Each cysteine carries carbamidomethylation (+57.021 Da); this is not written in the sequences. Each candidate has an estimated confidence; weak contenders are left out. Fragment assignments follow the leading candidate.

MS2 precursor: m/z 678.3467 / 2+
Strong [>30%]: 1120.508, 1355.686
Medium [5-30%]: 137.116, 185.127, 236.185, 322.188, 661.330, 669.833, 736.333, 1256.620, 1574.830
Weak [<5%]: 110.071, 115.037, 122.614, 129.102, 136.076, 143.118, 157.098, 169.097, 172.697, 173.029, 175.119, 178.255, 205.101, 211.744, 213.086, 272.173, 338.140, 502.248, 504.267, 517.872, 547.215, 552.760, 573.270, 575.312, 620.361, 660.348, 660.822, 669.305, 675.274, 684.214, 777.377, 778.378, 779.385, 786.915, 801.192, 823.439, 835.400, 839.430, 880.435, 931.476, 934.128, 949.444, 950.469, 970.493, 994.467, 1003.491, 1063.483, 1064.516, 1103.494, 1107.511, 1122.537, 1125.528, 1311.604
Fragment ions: 185.127 -> y1+ +R(+10.01); 573.270 -> y4+ +CLD; 736.333 -> y5+ +Y; 835.400 -> y6+ +V; 949.444 -> y7+ +N; 1063.483 -> y8+ +N; 1120.508 -> y9+ +G; 1256.620 -> y10+ +K(+8.01); 236.185 -> b2+ +VK(+8.01); 620.361 -> b6+; 504.267 -> b5-NH3+; 669.833 -> prec-NH3++; 1355.686 -> prec+; 136.076 -> Imm-Y
Sequence: VK(+8.01)GNNVYCLDR(+10.01) [0.99]
Mass error: +0.4 ppm
Protein: Coatomer subunit alpha (COPA, P53621)
Protein positions: 573-583
Species: Homo sapiens
Precursor neutral mass: 1354.679 Da

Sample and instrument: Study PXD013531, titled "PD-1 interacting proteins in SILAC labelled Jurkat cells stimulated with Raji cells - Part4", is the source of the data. Organism(s): Homo sapiens. Recorded for this sample: strain: Jurkat T cells with heavy-labelled Raji B cells; material: PD-1-OST affinity-purified complexes from cell lysate; extract: Strep-Tactin affinity purification. Cleaved with trypsin. Data acquired on Orbitrap Fusion Lumos. Charge deconvolution was applied to those fragments whose charge was readable.